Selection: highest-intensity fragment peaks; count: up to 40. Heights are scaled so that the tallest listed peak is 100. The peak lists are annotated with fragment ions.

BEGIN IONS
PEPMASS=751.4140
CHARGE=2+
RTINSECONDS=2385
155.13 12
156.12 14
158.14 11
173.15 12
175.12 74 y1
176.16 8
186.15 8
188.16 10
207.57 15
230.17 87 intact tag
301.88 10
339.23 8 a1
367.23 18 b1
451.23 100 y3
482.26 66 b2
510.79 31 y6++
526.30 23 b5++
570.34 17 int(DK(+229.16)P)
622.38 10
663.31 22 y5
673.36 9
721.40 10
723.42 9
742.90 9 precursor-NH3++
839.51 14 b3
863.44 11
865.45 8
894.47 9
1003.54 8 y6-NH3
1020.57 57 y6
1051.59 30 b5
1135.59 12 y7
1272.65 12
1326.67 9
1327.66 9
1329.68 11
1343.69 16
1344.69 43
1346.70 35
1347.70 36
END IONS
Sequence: (+229.16)-HDK(+229.16)PDFER
ID confidence: 99%
Mods: a TMT 6/10/11-plex tag on the N-terminus and a TMT 6/10/11-plex tag on K3 | Molecular formula: C61[13C]8H106N16[15N]2O19 | Theoretical neutral mass: 1500.8091 Da | Species: Mus musculus

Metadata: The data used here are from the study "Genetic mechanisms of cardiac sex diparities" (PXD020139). The sample was obtained from Mus musculus. Recorded for this sample: material: heart; mixed conditions: sexes and strains or genotypes in one TMT set; fraction: 3. Proteolytic enzyme: trypsin. Mass spectrometer: Q Exactive HF. Fragmentation method: HCD.